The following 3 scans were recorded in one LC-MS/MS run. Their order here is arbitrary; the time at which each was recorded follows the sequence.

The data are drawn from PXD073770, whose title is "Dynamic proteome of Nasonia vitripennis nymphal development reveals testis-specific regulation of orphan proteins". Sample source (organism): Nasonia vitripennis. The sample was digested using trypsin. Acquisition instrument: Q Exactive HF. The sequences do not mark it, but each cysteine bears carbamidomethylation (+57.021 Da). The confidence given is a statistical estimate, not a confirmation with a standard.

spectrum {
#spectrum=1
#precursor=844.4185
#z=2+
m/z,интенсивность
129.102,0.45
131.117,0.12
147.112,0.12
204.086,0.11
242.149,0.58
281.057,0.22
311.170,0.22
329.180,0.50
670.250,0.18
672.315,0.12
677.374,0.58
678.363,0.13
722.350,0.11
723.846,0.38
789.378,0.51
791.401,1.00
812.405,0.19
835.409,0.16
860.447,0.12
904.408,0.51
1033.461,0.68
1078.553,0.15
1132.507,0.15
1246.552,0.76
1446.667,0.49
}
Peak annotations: 147.11 -> y1 +K; 789.38 -> y6; 904.41 -> y7 +N(+0.98); 1033.46 -> y8 +E; 1132.51 -> y9 +V; 1246.55 -> y10 +N; 1446.67 -> y12 +SI; 723.85 -> y12++; 242.15 -> b2 +LQ; 329.18 -> b3 +S; 129.10 -> y1-H2O; 311.17 -> b3-H2O; 835.41 -> precursor-H2O++
Proposed peptide: LQSINVEN(+0.98)NEENRK - confident
Recorded at 25.8 min

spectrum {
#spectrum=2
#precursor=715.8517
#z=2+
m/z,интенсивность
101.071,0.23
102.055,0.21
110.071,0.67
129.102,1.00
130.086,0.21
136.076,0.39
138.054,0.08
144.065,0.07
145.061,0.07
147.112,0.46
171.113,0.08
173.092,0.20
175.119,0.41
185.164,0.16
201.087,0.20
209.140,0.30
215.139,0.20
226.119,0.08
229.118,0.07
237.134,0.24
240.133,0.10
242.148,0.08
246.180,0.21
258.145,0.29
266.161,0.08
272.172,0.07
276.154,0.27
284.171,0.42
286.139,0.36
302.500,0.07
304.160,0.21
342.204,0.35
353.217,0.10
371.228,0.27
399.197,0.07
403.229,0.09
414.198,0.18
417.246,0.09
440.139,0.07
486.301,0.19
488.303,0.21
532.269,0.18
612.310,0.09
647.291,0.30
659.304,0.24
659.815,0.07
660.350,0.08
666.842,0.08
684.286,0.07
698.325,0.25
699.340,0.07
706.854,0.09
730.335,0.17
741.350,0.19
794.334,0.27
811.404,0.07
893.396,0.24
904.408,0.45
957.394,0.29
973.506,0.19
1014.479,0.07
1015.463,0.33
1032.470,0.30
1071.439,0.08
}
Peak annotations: 147.11 -> y1 +K; 284.17 -> y2 +H; 399.20 -> y3 +D; 612.31 -> y5 +NV; 741.35 -> y6 +E; 904.41 -> y7 +Y; 1032.47 -> y8 +Q; 659.30 -> y11++ +N(+0.98)GI; 229.12 -> b2 +LN(+0.98); 286.14 -> b3 +G; 129.10 -> y1-H2O; 130.09 -> y1-NH3; 266.16 -> y2-H2O; 1014.48 -> b9-H2O; 1015.46 -> b9-NH3; 258.15 -> a3; 414.20 -> int N(+0.98)GIQ; 101.07 -> imm(Q); 102.06 -> imm(E); 110.07 -> imm(H); 136.08 -> imm(Y)
Proposed peptide: LN(+0.98)GIQYENVDHK - confident
Recorded at 32.5 min

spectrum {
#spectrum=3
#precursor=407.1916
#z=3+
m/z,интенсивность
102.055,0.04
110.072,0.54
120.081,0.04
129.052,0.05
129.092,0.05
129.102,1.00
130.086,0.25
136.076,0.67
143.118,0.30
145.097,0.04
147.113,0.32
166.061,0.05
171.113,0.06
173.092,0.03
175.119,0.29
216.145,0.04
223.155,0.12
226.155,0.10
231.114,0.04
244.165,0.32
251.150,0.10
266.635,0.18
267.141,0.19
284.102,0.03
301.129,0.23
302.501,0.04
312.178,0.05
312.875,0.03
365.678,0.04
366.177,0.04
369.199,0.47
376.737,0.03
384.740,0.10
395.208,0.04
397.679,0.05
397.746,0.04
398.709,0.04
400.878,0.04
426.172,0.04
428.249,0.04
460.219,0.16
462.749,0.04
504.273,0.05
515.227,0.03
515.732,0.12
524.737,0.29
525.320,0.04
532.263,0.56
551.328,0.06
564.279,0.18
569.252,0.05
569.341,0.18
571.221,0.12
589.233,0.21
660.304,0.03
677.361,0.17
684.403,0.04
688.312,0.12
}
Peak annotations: 175.12 -> y1 +R; 312.18 -> y2 +H; 369.20 -> y3 +G; 532.26 -> y4 +Y; 266.64 -> y4++; 460.22 -> y9++; 301.13 -> b2 +YH; 589.23 -> b6; 688.31 -> b7 +V; 571.22 -> b6-H2O; 110.07 -> imm(H); 136.08 -> imm(Y)
Proposed peptide: YHSGSGVYGHR - confident
Recorded at 9.1 min